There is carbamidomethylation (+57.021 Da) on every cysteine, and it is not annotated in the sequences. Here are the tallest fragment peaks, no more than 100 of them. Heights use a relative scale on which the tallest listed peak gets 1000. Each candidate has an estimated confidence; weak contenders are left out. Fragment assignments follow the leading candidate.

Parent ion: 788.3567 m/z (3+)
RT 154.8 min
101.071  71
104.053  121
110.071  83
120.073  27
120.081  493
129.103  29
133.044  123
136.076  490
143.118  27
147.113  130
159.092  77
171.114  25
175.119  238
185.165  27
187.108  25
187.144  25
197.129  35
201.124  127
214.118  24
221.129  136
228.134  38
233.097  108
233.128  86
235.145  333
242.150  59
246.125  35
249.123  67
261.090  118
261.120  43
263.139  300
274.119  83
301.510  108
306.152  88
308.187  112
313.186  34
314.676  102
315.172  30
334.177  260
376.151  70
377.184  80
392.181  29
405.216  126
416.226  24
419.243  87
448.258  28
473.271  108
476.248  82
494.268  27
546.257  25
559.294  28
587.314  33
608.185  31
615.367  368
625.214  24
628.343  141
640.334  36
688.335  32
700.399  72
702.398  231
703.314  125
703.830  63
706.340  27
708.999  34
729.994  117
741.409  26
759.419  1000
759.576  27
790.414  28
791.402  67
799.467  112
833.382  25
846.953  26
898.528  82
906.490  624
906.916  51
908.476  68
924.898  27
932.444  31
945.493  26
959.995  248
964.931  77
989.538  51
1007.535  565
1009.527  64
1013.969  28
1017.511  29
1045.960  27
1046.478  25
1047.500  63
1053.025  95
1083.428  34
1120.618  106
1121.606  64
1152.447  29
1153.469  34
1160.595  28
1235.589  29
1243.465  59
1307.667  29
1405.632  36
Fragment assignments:
y1 +R: 175.119
y3 +LM: 419.243
y5 +PV: 615.367
y5(2+): 308.187
y6 +S: 702.398
y7 +G: 759.419
y8 +F: 906.490
y9 +T: 1007.535
y10 +L: 1120.618
b2 +VY: 263.139
b3 +A: 334.177
b4 +A: 405.216
b5 +A: 476.248
b7 +TE: 706.340
b10 +DM(ox)D: 1083.428
b11 +C: 1243.465
y7-H2O: 741.409
b6-H2O: 559.294
b7-H2O: 688.335
a2: 235.145
a5: 448.258
internal-PV: 197.129
internal-AAA: 214.118
internal-TF-CO: 221.129
internal-TF: 249.123
internal-YAAA: 377.184
immonium M: 104.053
immonium F: 120.081
immonium C(cam): 133.044
immonium Y: 136.076
Interpretation: VYAAATEDM(ox)DCLTFGSPVLMR
Estimated probability: 0.90
Molecular formula: C101H159N25O34S3 | Share of listed intensity explained: 60% | Cleavages seen: 14 of 20 | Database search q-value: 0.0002 | Order not fixed by the main ion series: V1-Y2, T6-E7, D8-D10, P17-V18, L19-M20

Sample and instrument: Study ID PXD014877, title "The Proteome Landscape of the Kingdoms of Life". Experimental condition: organism: Gallus gallus; fraction: high-pH fraction 7. Digest: trypsin. Instrument = Q Exactive; fragmentation = HCD.